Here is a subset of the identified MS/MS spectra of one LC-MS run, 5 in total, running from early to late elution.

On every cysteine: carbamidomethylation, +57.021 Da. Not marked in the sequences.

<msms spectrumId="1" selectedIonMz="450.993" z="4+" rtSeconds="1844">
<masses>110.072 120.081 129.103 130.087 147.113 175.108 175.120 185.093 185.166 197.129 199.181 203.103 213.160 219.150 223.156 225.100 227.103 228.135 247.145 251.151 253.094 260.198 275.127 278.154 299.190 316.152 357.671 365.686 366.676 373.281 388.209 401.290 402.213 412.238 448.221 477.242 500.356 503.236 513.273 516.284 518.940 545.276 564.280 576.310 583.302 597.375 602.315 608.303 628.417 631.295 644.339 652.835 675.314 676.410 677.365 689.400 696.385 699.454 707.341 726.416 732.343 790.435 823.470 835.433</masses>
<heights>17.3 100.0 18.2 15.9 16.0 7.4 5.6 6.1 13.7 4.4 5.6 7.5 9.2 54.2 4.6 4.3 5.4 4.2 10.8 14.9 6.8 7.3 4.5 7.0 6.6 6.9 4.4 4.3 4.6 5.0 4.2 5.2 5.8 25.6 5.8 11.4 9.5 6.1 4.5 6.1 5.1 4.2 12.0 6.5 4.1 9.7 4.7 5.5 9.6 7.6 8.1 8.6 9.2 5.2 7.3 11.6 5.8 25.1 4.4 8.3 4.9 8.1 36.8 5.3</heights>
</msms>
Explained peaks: y1 (147.113), y2 (260.198), y3 (373.281), y5 (597.375), y5 2+ (299.190), y6 (726.416), y7 (823.470), y7 2+ (412.238), y11 2+ (652.835), y13 3+ (518.940), b2 (247.145), y1-H2O (129.103), y1-NH3 (130.087), a2 (219.150), int(VL-CO) (185.166), int(VL) (213.160), int(LH-CO) (223.156), int(SH) (225.100), int(PE) (227.103), int(LH) (251.151), int(HD) (253.094), int(HH) (275.127), int(LHH) (388.209), int(LHHD) (503.236), int(PESHI) (564.280), int(PESHIL) (677.365), immonium H (110.072), immonium F (120.081)
Ranked matches:
1. FVLHHDQTPESHILK - 99%

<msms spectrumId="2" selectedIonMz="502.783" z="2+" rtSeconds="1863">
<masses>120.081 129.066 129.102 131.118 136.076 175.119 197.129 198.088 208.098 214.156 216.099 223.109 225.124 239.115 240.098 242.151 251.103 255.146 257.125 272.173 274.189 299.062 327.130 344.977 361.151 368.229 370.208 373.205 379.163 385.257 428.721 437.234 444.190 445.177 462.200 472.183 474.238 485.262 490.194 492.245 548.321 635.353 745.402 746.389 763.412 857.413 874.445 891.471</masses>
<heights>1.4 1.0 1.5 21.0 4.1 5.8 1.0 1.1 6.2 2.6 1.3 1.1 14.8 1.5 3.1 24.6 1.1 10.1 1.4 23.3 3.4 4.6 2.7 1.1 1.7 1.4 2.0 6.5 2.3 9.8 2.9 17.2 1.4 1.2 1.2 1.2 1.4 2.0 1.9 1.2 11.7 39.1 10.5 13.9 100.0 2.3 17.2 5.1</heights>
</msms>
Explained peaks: y1 (175.119), y2 (272.173), y3 (385.257), y4 (548.321), y5 (635.353), y6 (763.412), y7 (891.471), b2 (242.151), b3 (370.208), y2-NH3 (255.146), y3-NH3 (368.229), y6-H2O (745.402), y6-NH3 (746.389), y6-H2O 2+ (373.205), y7-NH3 (874.445), y7-H2O 2+ (437.234), b2-NH3 (225.124), a2 (214.156), int(QS-H2O) (198.088), int(QS) (216.099), int(SY-CO) (223.109), int(SY) (251.103), int(QQ) (257.125), int(QSY-H2O) (361.151), int(QSY) (379.163), int(QSYL) (492.245), immonium Y (136.076)
Ranked matches:
1. LQQSYLPR - 99%

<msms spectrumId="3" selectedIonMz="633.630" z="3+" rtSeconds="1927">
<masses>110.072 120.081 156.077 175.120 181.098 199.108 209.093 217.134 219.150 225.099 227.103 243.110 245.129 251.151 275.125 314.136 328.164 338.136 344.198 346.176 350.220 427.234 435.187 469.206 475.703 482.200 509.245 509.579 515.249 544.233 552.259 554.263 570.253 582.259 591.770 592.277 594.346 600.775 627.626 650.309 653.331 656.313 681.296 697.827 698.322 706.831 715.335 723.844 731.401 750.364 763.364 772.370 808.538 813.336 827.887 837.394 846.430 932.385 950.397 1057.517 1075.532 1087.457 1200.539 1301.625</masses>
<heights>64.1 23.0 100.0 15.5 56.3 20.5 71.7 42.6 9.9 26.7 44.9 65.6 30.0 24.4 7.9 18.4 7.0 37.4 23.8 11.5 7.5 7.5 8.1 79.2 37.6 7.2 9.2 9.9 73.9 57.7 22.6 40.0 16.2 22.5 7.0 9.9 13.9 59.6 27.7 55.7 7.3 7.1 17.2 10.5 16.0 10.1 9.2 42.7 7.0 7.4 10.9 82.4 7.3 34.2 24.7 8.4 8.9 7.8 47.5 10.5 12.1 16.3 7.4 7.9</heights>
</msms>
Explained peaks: y1 (156.077), y2 (243.110), y4 (469.206), y5 (570.253), y7 (813.336), y8 (950.397), y8 2+ (475.703), y9 (1087.457), y9 2+ (544.233), y10 (1200.539), y10 2+ (600.775), y11 2+ (650.309), y12 2+ (723.844), y13 2+ (772.370), y13 3+ (515.249), b2 (227.103), y2-H2O (225.099), y8-H2O (932.385), y10-H2O 2+ (591.770), y12-NH3 2+ (715.335), y13-H2O 2+ (763.364), y14-H2O 2+ (827.887), b2-H2O (209.093), b3-H2O (338.136), b4-H2O (435.187), b5-H2O (582.259), b10-H2O 2+ (592.277), b11-H2O 2+ (656.313), b12-H2O 2+ (706.831), a2 (199.108), p-H2O 3+ (627.626), int(PF-CO) (217.134), int(PF) (245.129), int(LH) (251.151), int(HH) (275.125), int(PES) (314.136), int(PFV) (344.198), int(VLH) (350.220), int(HDQT) (482.200), int(PFVLH) (594.346), int(PFVLHH) (731.401), immonium H (110.072), immonium F (120.081)
Ranked matches:
1. EPEPFVLHHDQTPESH - 99%

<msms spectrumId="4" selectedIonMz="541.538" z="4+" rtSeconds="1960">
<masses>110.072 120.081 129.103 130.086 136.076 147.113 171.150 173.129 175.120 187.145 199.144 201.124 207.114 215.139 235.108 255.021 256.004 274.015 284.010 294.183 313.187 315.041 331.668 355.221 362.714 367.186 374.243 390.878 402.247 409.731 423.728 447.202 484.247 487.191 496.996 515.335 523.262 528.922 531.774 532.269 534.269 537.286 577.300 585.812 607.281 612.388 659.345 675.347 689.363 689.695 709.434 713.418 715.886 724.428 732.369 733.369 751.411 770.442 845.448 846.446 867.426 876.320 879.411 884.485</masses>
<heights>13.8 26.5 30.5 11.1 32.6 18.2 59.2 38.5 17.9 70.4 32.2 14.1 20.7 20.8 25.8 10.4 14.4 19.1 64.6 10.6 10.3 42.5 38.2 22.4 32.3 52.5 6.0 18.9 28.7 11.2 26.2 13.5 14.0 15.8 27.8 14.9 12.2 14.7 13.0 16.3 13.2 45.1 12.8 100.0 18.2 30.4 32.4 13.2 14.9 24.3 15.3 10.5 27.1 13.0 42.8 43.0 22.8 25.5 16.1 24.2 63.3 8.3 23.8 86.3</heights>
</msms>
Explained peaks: y1 (175.120), y6 (724.428), y6 2+ (362.714), y9 2+ (537.286), y10 2+ (585.812), y10 3+ (390.878), y11 2+ (659.345), y12 2+ (715.886), y13 2+ (751.411), y18 3+ (689.363), b5 (534.269), b6 2+ (331.668), b7 (733.369), b7 2+ (367.186), b8 (846.446), b8 2+ (423.728), y10-NH3 2+ (577.300), int(QAL) (313.187), int(PPHD) (447.202), immonium H (110.072), immonium F (120.081), y18 3+ isotope (689.695)
Ranked matches:
1. PPTTHQALFPPHDARPQPR - 99%

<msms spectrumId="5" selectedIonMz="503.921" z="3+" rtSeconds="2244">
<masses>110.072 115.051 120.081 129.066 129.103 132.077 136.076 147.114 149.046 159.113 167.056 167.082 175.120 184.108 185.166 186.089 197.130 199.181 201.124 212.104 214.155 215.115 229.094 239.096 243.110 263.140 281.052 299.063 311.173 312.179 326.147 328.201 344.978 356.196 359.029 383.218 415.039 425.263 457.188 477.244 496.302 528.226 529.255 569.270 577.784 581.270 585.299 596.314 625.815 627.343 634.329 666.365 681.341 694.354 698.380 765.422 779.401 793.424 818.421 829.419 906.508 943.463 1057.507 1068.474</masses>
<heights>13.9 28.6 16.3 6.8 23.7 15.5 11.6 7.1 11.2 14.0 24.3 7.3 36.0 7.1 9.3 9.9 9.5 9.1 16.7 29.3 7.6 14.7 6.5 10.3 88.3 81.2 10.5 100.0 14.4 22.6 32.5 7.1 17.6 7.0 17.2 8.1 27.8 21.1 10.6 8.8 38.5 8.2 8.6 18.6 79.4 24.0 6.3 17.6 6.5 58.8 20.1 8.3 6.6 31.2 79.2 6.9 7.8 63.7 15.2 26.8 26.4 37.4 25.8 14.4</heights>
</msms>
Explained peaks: y1 (175.120), y2 (312.179), y3 (425.263), y4 (496.302), y5 (627.343), y6 (698.380), y7 (829.419), y8 (943.463), y9 (1057.507), y9 2+ (529.255), y10 2+ (577.784), y11 2+ (634.329), b2 (115.051), b3 (243.110), b4 (356.196), b7 (681.341), y10-NH3 2+ (569.270), y11-NH3 2+ (625.815), b11-NH3 (1068.474), a3 (215.115), a4 (328.201), int(PN-CO) (184.108), int(GQ) (186.089), int(PN) (212.104), int(NN) (229.094), int(PNN) (326.147), int(PNNM) (457.188), int(PNNMA) (528.226), immonium H (110.072)
Ranked matches:
1. GGQLPNNMAMALHR - 99%

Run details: The sample was obtained from Homo sapiens. The experiment used HCD for fragmentation.